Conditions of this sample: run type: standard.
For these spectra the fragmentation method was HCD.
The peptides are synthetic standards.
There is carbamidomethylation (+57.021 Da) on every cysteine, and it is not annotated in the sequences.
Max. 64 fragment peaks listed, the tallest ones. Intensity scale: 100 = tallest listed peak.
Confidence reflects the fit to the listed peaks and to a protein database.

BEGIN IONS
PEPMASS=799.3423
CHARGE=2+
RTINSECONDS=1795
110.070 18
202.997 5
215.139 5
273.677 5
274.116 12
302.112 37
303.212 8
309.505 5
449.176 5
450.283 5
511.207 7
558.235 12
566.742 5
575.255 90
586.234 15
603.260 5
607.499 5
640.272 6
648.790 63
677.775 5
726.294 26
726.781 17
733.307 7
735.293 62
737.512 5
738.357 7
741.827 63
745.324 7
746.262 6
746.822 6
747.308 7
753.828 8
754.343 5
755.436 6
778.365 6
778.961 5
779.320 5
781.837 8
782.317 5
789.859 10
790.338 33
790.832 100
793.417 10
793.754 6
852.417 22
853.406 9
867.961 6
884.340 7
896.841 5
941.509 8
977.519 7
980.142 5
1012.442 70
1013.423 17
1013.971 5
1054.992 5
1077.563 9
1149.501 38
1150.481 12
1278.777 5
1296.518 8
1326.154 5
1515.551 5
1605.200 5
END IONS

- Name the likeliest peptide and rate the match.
  * DWFHCNQCFRK [0.99]

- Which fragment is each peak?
  303.212 = y2 | 450.283 = y3 | 738.357 = y5 | 852.417 = y6 | 1012.442 = y7 | 1149.501 = y8 | 575.255 = y8²⁺ | 648.790 = y9²⁺ | 741.827 = y10²⁺ | 302.112 = b2 | 449.176 = b3 | 586.234 = b4 | 746.262 = b5 | 726.294 = b10²⁺ | 566.742 = y8-NH3²⁺ | 640.272 = y9-NH3²⁺ | 733.307 = y10-NH3²⁺ | 274.116 = a2 | 790.338 = precursor-H2O²⁺ | 790.832 = precursor-NH3²⁺ | 110.070 = immonium H